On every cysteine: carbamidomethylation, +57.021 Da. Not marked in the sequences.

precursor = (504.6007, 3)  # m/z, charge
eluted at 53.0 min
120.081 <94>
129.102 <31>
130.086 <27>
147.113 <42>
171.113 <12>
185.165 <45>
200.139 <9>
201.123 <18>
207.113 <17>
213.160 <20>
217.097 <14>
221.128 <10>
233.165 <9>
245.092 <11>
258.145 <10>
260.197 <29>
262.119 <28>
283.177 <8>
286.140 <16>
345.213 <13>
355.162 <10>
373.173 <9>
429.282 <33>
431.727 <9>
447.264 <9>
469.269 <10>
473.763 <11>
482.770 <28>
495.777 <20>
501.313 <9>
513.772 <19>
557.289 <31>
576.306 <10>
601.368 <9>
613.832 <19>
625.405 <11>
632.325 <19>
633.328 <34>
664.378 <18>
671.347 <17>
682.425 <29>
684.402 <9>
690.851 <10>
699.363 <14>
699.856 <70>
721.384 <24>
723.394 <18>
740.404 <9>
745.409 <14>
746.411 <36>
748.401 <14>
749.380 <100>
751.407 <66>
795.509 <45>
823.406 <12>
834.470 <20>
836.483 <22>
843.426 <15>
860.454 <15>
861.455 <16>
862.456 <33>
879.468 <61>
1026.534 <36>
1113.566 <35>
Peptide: IGN[+0.9840]LSFQSYRPTK - 0.99
Chemical formula: C68H106N18O21
Calculated mass: 1510.7780 Da
Precursor error: +1.5 ppm
Cleavages seen: 11 of 12
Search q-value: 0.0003
Protein match: Cytochrome f (petA, P00155)
Neutral mass: 1510.780 Da
Order not fixed by the main ion series: P11-T12
Peak labels: 120.081 -> immonium F, 129.102 -> y1-H2O, 130.086 -> y1-NH3, 147.113 -> y1, 171.113 -> b2, 201.123 -> internal-LS, 258.145 -> a3, 286.140 -> b3, 345.213 -> y3, 373.173 -> internal-GN[+0.9840]LS, 431.727 -> y7-NH3++, 501.313 -> y4, 513.772 -> y8++, 557.289 -> y9++, 613.832 -> y10++, 633.328 -> b6, 664.378 -> y5, 671.347 -> y11++, 690.851 -> y12-H2O++, 699.856 -> y12++, 751.407 -> y6, 861.455 -> y7-H2O, 879.468 -> y7, 1026.534 -> y8, 1113.566 -> y9

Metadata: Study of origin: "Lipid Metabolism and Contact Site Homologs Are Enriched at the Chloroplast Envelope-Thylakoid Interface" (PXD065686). The sample comes from Lathyrus oleraceus. Recorded for this sample: material: chloroplast membrane fraction; extract: sucrose gradient membrane fraction, in-gel tryptic digest. Peptides were generated by digestion with trypsin. The measurements were made on Orbitrap Eclipse.